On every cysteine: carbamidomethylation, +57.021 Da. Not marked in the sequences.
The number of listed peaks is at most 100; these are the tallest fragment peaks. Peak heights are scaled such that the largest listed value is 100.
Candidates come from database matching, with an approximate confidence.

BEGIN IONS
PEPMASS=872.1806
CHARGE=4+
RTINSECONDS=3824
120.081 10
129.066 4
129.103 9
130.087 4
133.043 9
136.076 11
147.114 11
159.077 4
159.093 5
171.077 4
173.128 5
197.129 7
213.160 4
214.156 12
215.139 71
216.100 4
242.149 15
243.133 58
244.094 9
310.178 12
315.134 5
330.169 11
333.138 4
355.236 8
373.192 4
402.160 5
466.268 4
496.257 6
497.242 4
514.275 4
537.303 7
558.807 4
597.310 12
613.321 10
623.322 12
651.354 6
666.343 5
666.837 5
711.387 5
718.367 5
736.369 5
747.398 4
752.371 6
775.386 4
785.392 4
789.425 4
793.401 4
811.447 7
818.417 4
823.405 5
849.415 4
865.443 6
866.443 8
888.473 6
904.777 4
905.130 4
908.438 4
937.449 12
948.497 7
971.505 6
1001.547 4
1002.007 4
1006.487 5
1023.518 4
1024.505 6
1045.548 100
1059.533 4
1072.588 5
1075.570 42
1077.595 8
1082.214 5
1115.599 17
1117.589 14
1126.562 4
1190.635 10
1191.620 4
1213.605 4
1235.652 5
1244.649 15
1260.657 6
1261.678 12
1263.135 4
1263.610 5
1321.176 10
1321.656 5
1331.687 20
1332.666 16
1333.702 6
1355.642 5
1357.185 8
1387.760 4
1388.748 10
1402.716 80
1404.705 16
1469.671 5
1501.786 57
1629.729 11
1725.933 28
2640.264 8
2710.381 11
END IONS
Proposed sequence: IESSSASLANGHTLDLN(+0.98)CLVASQAPHTITWYK
Conf.: 70%
Alternative assignments: IESSSASLAN(+0.98)GHTLDLNCLVASQAPHTITWYK, probability 25%
Taxon: Homo sapiens
Identified fragments for the first candidate: 147.114 y1, 310.178 y2, 496.257 y3, 597.310 y4, 811.447 y6, 948.497 y7, 1045.548 y8, 1244.649 y10, 1331.687 y11, 666.343 y11^2, 1402.716 y12, 1501.786 y13, 1002.007 y17^2, 1059.533 y18^2, 1263.610 y22^2, 2640.264 y23, 243.133 b2, 330.169 b3, 775.386 b8, 129.103 y1-H2O, 130.087 y1-NH3, 514.275 y8-H2O^2, 215.139 a2, 159.077 internal SA, 213.160 internal LV, 216.100 internal SQ, 373.192 internal CLV, 133.043 imm. C(cam), 136.076 imm. Y, 159.093 imm. W

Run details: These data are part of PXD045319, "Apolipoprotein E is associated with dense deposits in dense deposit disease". The biological material was derived from Homo sapiens. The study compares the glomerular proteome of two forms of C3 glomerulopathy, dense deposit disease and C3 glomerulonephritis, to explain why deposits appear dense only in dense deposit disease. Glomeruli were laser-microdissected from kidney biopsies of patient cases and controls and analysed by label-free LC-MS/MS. Experimental condition: material: laser-microdissected glomeruli (FFPE kidney biopsy). The proteins underwent trypsin digestion.